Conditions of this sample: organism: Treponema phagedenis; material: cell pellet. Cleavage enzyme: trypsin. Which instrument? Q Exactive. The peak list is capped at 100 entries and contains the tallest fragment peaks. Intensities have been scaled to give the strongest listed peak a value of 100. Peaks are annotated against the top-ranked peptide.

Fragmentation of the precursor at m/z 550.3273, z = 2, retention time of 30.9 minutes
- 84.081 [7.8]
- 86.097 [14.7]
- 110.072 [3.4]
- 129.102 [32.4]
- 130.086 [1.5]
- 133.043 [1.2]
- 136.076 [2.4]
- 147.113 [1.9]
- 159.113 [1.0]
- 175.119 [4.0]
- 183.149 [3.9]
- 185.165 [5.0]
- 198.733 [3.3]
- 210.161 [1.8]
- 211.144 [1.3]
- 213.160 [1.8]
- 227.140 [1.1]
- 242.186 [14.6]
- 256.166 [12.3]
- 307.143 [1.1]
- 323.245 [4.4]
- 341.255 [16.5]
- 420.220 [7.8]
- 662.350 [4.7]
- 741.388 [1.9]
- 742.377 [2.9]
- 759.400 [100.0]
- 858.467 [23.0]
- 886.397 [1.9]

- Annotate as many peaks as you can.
  y1 = 175.12; y4 = 420.22; y6 = 662.35; y7 = 759.40; y8 = 858.47; b2 = 242.19; b3 = 341.26; y7-H2O = 741.39; y7-NH3 = 742.38; b3-H2O = 323.25; internal PL-CO = 183.15; internal PL = 211.14; imm(K-NH3) = 84.08; imm(L/I) = 86.10

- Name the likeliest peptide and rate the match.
  LKVPLEGSTR
Match confidence: 99%

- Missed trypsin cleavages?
  Uncut after K2; total 1.

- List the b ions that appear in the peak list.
  b2 and b3.

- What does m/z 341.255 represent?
  The peak at m/z 341.255 is assigned to b3, which represents the first 3 residues (LKV), charge 1+.

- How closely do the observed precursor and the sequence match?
  Calculated m/z: 550.3271; error: +0.3 ppm.